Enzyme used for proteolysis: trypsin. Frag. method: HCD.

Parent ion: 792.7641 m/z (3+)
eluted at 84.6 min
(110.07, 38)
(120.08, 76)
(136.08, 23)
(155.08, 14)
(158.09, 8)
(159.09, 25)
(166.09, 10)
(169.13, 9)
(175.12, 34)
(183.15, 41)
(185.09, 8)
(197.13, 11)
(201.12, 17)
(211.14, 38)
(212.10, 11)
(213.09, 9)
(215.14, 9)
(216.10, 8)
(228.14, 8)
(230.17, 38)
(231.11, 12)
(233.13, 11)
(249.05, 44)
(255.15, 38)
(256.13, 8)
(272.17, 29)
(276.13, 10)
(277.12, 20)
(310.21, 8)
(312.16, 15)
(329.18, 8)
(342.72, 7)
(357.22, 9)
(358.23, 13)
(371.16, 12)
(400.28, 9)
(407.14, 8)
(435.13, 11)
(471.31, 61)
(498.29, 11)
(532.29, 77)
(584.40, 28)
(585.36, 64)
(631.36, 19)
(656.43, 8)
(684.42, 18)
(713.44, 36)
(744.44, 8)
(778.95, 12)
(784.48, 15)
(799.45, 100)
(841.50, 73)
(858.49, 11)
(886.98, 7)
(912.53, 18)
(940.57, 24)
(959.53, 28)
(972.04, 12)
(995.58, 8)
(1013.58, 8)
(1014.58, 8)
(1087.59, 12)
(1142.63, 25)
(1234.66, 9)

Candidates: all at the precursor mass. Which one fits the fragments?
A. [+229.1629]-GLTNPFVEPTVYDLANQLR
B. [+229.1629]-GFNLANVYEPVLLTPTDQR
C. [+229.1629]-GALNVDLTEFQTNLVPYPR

C; [+229.1629]-GALNVDLTEFQTNLVPYPR. The number of matched b and y ions is 3 for A, 1 for B and 17 for C.

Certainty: almost certain
Labelled peaks: 120.08 [imm. F], 136.08 [imm. Y], 158.09 [y1-NH3], 169.13 [VP-CO internal], 175.12 [y1], 197.13 [VP internal], 215.14 [LT internal], 216.10 [TN internal], 228.14 [LN internal], 230.17 [tag ion], 255.15 [y2-NH3], 272.17 [y2], 276.13 [FQ internal], 277.12 [EF internal], 310.21 [LVP internal], 329.18 [TNL internal], 358.23 [b2], 471.31 [b3], 532.29 [y4], 585.36 [b4], 631.36 [y5], 656.43 [a5], 684.42 [b5], 744.44 [y6], 799.45 [b6], 858.49 [y7], 912.53 [b7], 959.53 [y8], 995.58 [b8-H2O], 1013.58 [b8], 1014.58 [b8 M+1], 1087.59 [y9], 1142.63 [b9], 1234.66 [y10]